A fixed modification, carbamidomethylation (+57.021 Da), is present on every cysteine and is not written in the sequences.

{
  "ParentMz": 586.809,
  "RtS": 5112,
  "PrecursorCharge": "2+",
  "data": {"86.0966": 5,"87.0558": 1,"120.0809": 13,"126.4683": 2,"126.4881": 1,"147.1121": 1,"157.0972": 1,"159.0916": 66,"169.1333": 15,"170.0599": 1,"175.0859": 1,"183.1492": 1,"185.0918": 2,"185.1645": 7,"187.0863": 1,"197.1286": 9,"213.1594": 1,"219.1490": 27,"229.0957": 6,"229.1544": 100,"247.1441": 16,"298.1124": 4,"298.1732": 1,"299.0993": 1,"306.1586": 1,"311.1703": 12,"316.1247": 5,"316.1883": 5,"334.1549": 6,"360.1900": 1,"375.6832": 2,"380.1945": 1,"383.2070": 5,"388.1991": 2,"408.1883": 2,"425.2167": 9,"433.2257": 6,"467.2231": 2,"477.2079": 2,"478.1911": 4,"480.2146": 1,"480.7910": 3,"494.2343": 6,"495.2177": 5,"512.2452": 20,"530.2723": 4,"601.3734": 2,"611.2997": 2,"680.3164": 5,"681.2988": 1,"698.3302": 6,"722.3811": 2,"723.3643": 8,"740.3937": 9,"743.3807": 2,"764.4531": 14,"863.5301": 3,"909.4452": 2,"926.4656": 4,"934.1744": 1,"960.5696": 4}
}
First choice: VFWPVNNSPL - 99%
Chemical formula: C57H81N13O14; Backbone bonds with an ion: 6 of 9; Cleavage: one end was not made by the enzyme; Order taken from the database: V1-F2, V5-N6, P9-L10
Assigned peaks: imm(L/I) at 86.10; imm(N) at 87.06; imm(F) at 120.08; int SP-28 at 157.10; imm(W) at 159.09; int PV-28 at 169.13; int SP at 185.09; int PV at 197.13; a2 at 219.15; y2 at 229.15; b2 at 247.14; int NNS-18 at 298.11; y3-18 at 298.17; int FW-28 at 306.16; int PVN at 311.17; int NNS at 316.12; y3 at 316.19; int FW at 334.15; int WPV at 383.21; int PVNN at 425.22; b3 at 433.23; int PVNNS at 512.25; b4 at 530.27; y7-18 at 722.38; y7-17 at 723.36; y7 at 740.39; b6 at 743.38; y8-17 at 909.45; y8 at 926.47

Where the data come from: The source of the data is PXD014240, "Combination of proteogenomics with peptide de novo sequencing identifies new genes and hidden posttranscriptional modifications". Sample: Sordaria macrospora. Conditions of this sample: strain: R19027 (wild type); genotype: wild type; genome: PRJNA391581; material: mycelium; time: 7 days; medium: BMM liquid medium; method: trypsin digestion, pH 8. Digestion enzyme: trypsin.